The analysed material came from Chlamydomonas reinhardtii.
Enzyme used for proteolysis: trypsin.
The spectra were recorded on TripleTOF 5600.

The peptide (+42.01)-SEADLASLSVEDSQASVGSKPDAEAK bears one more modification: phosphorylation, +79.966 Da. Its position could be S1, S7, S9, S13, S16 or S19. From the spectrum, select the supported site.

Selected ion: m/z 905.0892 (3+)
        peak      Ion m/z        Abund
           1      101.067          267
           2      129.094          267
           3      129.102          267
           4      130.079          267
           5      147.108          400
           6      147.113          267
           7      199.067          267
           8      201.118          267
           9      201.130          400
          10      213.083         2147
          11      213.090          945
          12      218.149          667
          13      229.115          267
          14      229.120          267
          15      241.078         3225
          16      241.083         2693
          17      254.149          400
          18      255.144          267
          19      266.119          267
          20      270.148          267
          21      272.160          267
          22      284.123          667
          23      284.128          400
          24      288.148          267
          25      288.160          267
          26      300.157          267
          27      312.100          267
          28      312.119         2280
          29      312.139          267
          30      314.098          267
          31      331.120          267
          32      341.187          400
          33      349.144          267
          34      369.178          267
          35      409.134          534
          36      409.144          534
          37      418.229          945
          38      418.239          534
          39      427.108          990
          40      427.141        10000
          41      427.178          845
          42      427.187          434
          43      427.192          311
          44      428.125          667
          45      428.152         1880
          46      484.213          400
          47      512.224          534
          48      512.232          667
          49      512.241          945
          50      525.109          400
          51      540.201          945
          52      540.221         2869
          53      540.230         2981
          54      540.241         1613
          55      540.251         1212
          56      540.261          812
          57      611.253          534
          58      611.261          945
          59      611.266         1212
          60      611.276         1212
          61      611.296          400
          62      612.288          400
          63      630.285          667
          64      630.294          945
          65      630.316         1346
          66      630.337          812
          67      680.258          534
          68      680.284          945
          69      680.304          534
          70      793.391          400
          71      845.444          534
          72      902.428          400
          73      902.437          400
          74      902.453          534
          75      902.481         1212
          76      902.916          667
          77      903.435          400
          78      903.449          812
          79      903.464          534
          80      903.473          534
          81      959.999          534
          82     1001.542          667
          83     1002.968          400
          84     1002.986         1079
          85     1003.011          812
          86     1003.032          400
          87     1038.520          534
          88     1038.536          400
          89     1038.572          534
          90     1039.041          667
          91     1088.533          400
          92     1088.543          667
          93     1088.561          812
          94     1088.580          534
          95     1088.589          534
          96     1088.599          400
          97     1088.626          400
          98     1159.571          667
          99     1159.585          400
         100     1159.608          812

The peptide is (+42.01)-S(+79.97)EADLASLSVEDSQASVGSKPDAEAK, with the modification on S1. The observation of y20^2 at 1002.986 and y21^2 at 1038.520 is consistent with S1 and inconsistent with S7. The observation of y18^2 at 902.916, y20^2 at 1002.986 and y21^2 at 1038.520 is consistent with S1 and inconsistent with S9. The observation of y18^2 at 902.916, y20^2 at 1002.986 and y21^2 at 1038.520 is consistent with S1 and inconsistent with S13.

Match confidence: almost certain
Labelled peaks:
mz,ion
427.141,b4-98
540.230,b5-98
241.083,b2-98
312.119,b3-98
630.316,y6
611.266,b6-98
1002.986,y20^2
418.229,y4
1088.561,y11
218.149,y2
284.123,internal PDA
902.916,y18^2
1001.542,y10
845.444,y8
902.453,y9
1038.520,y21^2
254.149,internal LAS-18
612.288,y6-18
1159.585,y12
101.067,y2-17^2
129.102,y1-18
147.113,y1
272.160,internal LAS
300.157,internal ADL